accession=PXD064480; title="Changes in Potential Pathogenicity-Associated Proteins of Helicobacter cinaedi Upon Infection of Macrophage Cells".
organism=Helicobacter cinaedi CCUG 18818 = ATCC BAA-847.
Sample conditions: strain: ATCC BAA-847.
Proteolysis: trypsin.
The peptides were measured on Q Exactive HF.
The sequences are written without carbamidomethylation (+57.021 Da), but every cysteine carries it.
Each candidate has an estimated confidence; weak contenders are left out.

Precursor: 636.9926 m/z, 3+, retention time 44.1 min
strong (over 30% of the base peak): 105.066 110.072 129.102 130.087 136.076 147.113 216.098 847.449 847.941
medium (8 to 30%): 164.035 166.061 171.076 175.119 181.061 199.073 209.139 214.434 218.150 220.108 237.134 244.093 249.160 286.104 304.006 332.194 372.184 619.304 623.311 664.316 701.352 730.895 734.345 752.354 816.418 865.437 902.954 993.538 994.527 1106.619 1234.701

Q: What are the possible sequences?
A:
* SQSEQDKLKLEYQNAK 99%

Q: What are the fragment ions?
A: [(147.113, "y1 +K"), (218.150, "y2 +A"), (332.194, "y3 +N"), (623.311, "y5 +YQ"), (752.354, "y6 +E"), (865.437, "y7 +L"), (993.538, "y8 +K"), (1106.619, "y9 +L"), (1234.701, "y10 +K"), (847.449, "y14^2"), (216.098, "b2 +SQ"), (129.102, "y1-H2O"), (130.087, "y1-NH3"), (734.345, "y6-H2O"), (730.895, "y12-NH3^2"), (902.954, "y15-NH3^2"), (199.073, "b2-NH3"), (286.104, "b3-NH3"), (244.093, "int QD"), (136.076, "Imm-Y")]

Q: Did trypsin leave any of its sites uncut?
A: The sequence shows 2: after K7 and K9.

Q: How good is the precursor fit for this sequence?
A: -1.5 ppm, based on a calculated m/z of 636.9936.

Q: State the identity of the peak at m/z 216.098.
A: m/z 216.098 is b2: the first 2 residues (SQ), charge 1+.

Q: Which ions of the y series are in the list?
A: y1, y2, y3, y5, y6, y7, y8, y9, y10 and y14.